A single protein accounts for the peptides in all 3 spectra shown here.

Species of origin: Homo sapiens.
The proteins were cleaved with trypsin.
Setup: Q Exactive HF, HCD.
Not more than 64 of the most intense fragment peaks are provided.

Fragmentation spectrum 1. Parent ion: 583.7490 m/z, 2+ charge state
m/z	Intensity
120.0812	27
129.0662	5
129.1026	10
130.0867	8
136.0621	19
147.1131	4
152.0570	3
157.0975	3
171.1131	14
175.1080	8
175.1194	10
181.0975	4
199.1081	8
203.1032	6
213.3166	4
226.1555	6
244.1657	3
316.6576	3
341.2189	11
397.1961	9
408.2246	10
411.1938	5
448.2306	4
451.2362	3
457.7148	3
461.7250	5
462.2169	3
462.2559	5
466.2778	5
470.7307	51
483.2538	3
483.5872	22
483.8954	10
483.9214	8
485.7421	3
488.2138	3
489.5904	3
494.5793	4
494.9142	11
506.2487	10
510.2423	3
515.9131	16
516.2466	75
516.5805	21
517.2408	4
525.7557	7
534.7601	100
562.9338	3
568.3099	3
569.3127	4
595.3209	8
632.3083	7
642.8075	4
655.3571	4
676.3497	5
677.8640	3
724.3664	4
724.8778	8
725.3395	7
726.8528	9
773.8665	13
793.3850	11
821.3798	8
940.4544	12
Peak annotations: 175.12 y1, 466.28 y3, 595.32 y4, 724.37 y5, 129.07 b2, 793.39 y6-H3PO4, 397.20 y6-H3PO4++, 940.45 y7-H3PO4, 470.73 y7-H3PO4++, 506.25 y8-H3PO4++, 534.76 prec-H3PO4++, 120.08 immonium F
Leading candidate: GAFS(ph)EEYKR, probability 0.99

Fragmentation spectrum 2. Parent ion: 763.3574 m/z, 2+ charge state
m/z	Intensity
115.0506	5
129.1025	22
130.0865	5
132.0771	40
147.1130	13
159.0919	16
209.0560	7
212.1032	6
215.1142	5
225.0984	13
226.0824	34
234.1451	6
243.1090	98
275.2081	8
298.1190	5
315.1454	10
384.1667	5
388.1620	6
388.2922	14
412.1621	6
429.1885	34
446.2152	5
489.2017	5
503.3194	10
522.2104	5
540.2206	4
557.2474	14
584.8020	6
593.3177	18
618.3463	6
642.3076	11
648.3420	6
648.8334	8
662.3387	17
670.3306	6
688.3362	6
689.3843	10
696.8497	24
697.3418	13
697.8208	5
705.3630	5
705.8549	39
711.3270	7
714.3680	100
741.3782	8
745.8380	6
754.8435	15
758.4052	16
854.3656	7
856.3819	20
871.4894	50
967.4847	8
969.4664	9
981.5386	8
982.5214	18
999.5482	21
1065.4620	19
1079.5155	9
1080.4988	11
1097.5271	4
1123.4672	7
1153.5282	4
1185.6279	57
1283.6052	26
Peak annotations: 147.11 y1, 275.21 y2, 388.29 y3, 503.32 y4, 618.35 y5, 689.38 y6, 856.38 y7, 969.47 y8, 1097.53 y9, 1283.61 y10, 642.31 y10++, 243.11 b2, 429.19 b3, 557.25 b4, 670.33 b5, 129.10 y1-H2O, 130.09 y1-NH3, 758.41 y7-H3PO4, 871.49 y8-H3PO4, 999.55 y9-H3PO4, 1079.52 y9-H2O, 1080.50 y9-NH3, 1185.63 y10-H3PO4, 593.32 y10-H3PO4++, 697.82 y11-NH3++, 225.10 b2-H2O, 226.08 b2-NH3, 412.16 b3-NH3, 540.22 b4-NH3, 1153.53 b10-H3PO4, 215.11 a2, 714.37 prec-H3PO4++, 754.84 prec-NH3++, 315.15 internal-QW, 159.09 immonium W
Leading candidate: NQWQLS(ph)ADDLKK, probability 0.99

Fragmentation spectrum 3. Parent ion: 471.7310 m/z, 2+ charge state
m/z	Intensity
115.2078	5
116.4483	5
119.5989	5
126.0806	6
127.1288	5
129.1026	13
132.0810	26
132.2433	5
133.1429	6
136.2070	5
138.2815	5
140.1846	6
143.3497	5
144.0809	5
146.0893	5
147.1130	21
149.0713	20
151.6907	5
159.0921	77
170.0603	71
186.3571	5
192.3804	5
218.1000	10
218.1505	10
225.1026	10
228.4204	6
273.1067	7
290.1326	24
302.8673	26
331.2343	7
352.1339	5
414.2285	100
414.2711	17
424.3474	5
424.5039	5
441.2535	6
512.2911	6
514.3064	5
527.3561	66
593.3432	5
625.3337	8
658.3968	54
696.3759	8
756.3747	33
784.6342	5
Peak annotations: 147.11 y1, 218.15 y2, 331.23 y3, 625.33 y5, 756.37 y6, 129.10 y1-H2O, 414.27 y4-H3PO4, 527.36 y5-H3PO4, 658.40 y6-H3PO4, 290.13 a2, 159.09 immonium W
Leading candidate: WMLT(ph)LAK, probability 0.99

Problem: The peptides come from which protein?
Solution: 2',3'-cyclic-nucleotide 3'-phosphodiesterase (CNP, P09543).

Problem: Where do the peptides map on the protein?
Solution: GAFSEEYKR (94-102), NQWQLSADDLKK (165-176), WMLTLAK (380-386).

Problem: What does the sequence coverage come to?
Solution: The peptides include 28 of the 421 residues of the protein (7%).